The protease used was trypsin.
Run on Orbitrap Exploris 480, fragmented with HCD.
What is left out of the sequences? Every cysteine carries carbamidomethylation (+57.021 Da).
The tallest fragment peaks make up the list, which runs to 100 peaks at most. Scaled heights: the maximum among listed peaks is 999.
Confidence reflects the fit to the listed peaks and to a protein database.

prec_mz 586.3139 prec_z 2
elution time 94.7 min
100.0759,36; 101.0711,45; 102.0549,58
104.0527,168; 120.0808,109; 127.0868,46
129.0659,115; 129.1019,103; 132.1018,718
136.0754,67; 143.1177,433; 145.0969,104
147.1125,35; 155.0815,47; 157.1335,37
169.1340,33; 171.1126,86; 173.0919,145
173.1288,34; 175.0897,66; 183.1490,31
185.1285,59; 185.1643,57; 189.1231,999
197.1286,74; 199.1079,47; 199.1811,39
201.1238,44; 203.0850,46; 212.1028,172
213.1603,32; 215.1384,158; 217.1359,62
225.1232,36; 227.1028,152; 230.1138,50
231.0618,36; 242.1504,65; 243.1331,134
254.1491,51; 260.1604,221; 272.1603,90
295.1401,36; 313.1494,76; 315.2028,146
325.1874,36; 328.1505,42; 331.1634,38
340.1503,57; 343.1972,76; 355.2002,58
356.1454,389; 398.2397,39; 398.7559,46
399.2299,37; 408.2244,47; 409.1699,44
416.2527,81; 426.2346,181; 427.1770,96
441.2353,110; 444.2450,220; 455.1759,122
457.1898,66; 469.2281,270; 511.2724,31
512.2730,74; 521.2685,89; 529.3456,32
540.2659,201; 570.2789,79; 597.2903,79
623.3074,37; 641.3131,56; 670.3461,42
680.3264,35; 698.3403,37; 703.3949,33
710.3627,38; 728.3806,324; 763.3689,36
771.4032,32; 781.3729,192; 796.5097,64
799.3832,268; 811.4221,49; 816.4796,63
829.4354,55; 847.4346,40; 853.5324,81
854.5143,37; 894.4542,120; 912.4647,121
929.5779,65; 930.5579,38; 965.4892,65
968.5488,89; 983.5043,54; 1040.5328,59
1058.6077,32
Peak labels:
101.0711 → internal-AG-CO
102.0549 → immonium E
129.0659 → internal-AG
132.1018 → y1
145.0969 → a2
155.0815 → b2-H2O
157.1335 → internal-IA-CO
171.1126 → y2-H2O
173.0919 → b2
185.1285 → internal-IA
189.1231 → y2
197.1286 → internal-LT-H2O
199.1079 → internal-TP
212.1028 → b3-H2O
215.1384 → internal-LT
225.1232 → internal-EI-H2O
227.1028 → internal-PE
230.1138 → b3
242.1504 → y3-H2O
243.1331 → internal-EI
254.1491 → internal-TGL-H2O
260.1604 → y3
272.1603 → internal-TGL
315.2028 → a4
325.1874 → b4-H2O
328.1505 → internal-TPE
343.1972 → b4
356.1454 → internal-PEE
416.2527 → a5
426.2346 → b5-H2O
441.2353 → internal-LTPE
444.2450 → b5
457.1898 → internal-TPEE
469.2281 → internal-PEEI
540.2659 → internal-PEEIA
597.2903 → internal-PEEIAG
670.3461 → b7
728.3806 → y7
781.3729 → b8-H2O
799.3832 → b8
811.4221 → y8-H2O
829.4354 → y8
894.4542 → b9-H2O
912.4647 → b9
965.4892 → b10-H2O
983.5043 → b10
1040.5328 → b11
Candidate peptides: {"ATGLTPEEIAGL": "99%"}
Molecular formula: C51H86N12O19 | Theoretical neutral mass: 1170.6132 Da | Precursor mass error: +0.0 ppm | Matched intensity: 68% | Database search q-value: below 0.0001